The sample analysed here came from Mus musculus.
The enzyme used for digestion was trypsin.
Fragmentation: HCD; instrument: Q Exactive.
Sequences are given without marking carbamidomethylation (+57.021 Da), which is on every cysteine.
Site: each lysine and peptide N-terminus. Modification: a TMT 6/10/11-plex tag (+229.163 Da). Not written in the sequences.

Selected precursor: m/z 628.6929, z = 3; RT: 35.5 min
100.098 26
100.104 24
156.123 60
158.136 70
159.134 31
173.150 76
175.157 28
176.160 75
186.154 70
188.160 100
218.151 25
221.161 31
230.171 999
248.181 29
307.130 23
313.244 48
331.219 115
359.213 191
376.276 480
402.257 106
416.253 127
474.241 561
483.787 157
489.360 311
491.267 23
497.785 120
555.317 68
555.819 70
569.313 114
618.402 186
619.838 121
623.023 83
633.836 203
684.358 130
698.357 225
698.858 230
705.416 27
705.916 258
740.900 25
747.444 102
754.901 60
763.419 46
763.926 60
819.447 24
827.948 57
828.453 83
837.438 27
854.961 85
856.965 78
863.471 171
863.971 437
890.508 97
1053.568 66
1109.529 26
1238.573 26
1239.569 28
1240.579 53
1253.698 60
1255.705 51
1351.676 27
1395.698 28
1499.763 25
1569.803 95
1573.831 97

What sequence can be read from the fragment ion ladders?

Since the precursor at m/z 628.6929 has charge 3+, its neutral mass is 1883.057 Da.

y ions in order from the C-terminus, measured from water plus a proton (19.018):
y1 376.276: +357.258 = K(+229.16)
y2 489.360: +113.084 = L/I
y3 618.402: +129.042 = E
y4 747.444: +129.042 = E
y5 890.508: +143.064 = E(+14.02)
y6 1053.568: +163.060 = Y
Delta mass, final y ion to intact peptide (MH+): 830.50 = a gap of unknown composition

b ions in order from the N-terminus, measured from a proton (1.007):
b1 359.213: +358.206 = E with the terminal +229.16
b2 474.241: +115.028 = D
b ion 1395.698: +921.457 = a gap of unknown composition
From the final b ion to the full peptide (MH+, water subtracted): 470.36 = tentatively K(+229.16) + L/I, order unknown

Between the cleavages of b 474.241 and y 1053.568, by the precursor mass: 357.26 = K(+229.16)

The matching sequence is EDKYE(+14.02)EEIK, which has a calculated mass of 1883.050 Da. The mass differences alone cannot distinguish L from I.

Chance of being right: 0.90
Ion assignments: 230.171 (tag ion); 474.241 (b2); 376.276 (y1); 489.360 (y2); 705.916 (y7 2+); 698.858 (b7 2+ 13C); 698.357 (b7 2+); 633.836 (b6 2+); 359.213 (b1); 618.402 (y3); 416.253 (b3 2+); 497.785 (b4 2+); 331.219 (a1); 569.313 (b5 2+); 747.444 (y4); 890.508 (y5); 1053.568 (y6); 754.901 (b8 2+); 1395.698 (b7); 307.130 (internal-YE(+14.02))